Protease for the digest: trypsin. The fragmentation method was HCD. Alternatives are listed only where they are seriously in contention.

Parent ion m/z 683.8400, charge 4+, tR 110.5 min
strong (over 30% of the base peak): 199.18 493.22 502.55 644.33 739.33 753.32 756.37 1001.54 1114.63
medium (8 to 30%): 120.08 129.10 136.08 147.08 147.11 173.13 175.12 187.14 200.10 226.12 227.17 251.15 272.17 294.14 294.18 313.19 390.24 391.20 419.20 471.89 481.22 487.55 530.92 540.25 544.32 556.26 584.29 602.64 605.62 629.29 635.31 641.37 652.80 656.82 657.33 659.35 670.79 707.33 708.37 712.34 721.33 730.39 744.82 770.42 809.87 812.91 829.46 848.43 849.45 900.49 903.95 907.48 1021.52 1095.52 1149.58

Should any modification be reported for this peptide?
Yes, oxidation on M5.

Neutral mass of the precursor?
2731.331 Da. Working: subtract the proton mass 1.00728 from the m/z, then multiply by 4.

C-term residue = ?
Lysine (K).

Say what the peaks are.
120.08,imm(F)
129.10,y1-H2O
147.11,y1
294.18,y2
390.24,y3-NH3
419.20,b3
502.55,b12+++
540.25,b13+++
544.32,y4
556.26,b4
635.31,b16+++
659.35,y5
730.39,y6
744.82,b12-NH3++
753.32,b12++
809.87,b13++
829.46,y7
900.49,y8
1001.54,y9
1114.63,y10

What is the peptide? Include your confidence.
RFDHM[Oxidation]QQHSGQHLITAVADHLFK
Reliability: 99%

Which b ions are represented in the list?
b3, b4, b12, b13 and b16.

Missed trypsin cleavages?
Cleavage was missed after R1, for a total of 1.